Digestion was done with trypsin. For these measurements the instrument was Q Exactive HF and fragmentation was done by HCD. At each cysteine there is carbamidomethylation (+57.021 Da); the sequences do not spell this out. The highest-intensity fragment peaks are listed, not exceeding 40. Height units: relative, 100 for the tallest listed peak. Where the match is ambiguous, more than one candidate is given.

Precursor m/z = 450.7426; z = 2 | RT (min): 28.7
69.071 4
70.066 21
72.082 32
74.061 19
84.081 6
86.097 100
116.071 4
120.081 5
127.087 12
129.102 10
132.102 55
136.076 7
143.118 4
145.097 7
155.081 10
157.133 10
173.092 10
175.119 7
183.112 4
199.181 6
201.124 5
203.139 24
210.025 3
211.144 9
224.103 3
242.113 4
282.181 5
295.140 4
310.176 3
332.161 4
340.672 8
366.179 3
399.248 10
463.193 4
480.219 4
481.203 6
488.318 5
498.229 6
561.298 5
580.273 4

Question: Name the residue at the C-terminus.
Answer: Leucine or isoleucine, i.e. L/I.

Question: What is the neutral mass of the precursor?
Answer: With 1.00728 as the proton mass, (m/z − 1.00728) × 2 = 899.471 Da.

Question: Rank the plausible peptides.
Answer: GPSAANVTAI (99%)

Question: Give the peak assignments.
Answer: immonium P 70.066, immonium V 72.082, immonium T 74.061, immonium L/I 86.097, a2 127.087, y1 132.102, internal-TA-CO 145.097, b2 155.081, internal-TA 173.092, internal-VT-H2O 183.112, internal-VT 201.124, y2 203.139, b3-H2O 224.103, b3 242.113, b4-H2O 295.140, b5-H2O 366.179, b6-H2O 480.219, b6-NH3 481.203, b6 498.229, b7-NH3 580.273